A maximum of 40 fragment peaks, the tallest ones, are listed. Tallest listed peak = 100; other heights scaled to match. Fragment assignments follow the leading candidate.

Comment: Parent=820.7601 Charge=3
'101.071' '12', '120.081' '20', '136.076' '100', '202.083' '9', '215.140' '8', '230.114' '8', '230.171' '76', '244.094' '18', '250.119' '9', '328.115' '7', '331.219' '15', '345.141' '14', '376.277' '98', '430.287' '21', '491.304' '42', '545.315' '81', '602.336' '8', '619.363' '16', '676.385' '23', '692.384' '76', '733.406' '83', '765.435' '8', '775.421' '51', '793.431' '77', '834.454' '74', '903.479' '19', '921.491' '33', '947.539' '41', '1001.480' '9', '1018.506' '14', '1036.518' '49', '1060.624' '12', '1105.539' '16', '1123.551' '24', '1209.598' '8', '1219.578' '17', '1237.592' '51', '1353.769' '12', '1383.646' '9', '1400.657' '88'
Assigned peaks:
136.076,Y immonium
376.277,y1+
1400.657,b10+
733.406,y5+
545.315,b3+
793.431,b5+
692.384,b4+
230.171,cleaved tag
834.454,y6+
775.421,b5-H2O+
1237.592,b9+
1036.518,b7+
491.304,y2+
947.539,y7+
921.491,b6+
1123.551,b8+
676.385,y4+
430.287,b2+
120.081,F immonium
903.479,b6-H2O+
244.094,QD internal
1219.578,b9-H2O+
1105.539,b8-H2O+
619.363,y3+
331.219,b1+
345.141,TQD internal
1018.506,b7-H2O+
1060.624,y8+
101.071,Q immonium
202.083,SN internal
765.435,a5+
215.140,LT internal
230.114,TQ internal
602.336,y3-NH3+
1209.598,a9+
Best hit: [TMT6plex]-TVDFTQDSNYLLTGGQDK[TMT6plex]
Probability: 0.99
Next best: -
Modifications: a TMT 6/10/11-plex tag on the N-terminus and a TMT 6/10/11-plex tag on K18 | Calculated monoisotopic mass: 2459.2586 Da | Taxon: Homo sapiens

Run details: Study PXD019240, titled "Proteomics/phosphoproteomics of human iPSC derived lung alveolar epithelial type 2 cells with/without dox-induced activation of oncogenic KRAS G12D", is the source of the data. organism=Homo sapiens. Conditions of this sample: strain: iPSC line with NKX2-1 GFP and SFTPC tdTomato reporters; material: iPSC-derived alveolar epithelial type 2 cells; genotype: doxycycline-inducible KRAS G12D in AAVS1; extract: whole proteome; tmt mix: doxycycline vs vehicle. The peptides come from proteins digested with trypsin. These spectra were measured on Q Exactive HF-X. Fragment m/z values are singly charged equivalents where a charge could be assigned, and as recorded otherwise.